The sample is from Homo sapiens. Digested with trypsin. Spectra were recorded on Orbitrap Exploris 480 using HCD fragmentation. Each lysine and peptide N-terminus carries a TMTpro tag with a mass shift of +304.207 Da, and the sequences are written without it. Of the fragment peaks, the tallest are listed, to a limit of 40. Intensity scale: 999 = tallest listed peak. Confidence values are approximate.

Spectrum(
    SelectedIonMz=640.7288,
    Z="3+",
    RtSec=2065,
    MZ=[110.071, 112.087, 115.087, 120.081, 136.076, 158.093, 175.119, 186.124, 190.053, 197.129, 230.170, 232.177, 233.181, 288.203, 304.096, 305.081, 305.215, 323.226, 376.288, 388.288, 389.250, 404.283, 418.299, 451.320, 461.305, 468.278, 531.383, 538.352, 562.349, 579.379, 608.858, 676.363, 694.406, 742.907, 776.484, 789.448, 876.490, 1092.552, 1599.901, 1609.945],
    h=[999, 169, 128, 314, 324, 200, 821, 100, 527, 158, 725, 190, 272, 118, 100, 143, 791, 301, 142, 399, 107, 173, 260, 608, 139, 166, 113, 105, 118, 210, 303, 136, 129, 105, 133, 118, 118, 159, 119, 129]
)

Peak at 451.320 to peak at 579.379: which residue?
The spacing of 128.059 matches glutamine (Q), whose residue mass is 128.059.

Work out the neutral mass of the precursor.
Evaluating 3 × (m/z − 1.00728) gives 1919.165 Da.

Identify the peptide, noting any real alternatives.
YKLNVDQK
Assignment confidence: 0.99
Close rivals: -

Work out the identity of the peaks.
m/z 136.076: Imm-Y
m/z 305.215: tag ion
m/z 451.320: y1
m/z 468.278: b1
m/z 562.349: y2-NH3
m/z 579.379: y2
m/z 694.406: y3

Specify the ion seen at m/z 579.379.
The peak at m/z 579.379 comes from y2, that is, the last 2 residues (QK), charge 1+.

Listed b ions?
b1.

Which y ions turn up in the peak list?
y1, y2 and y3.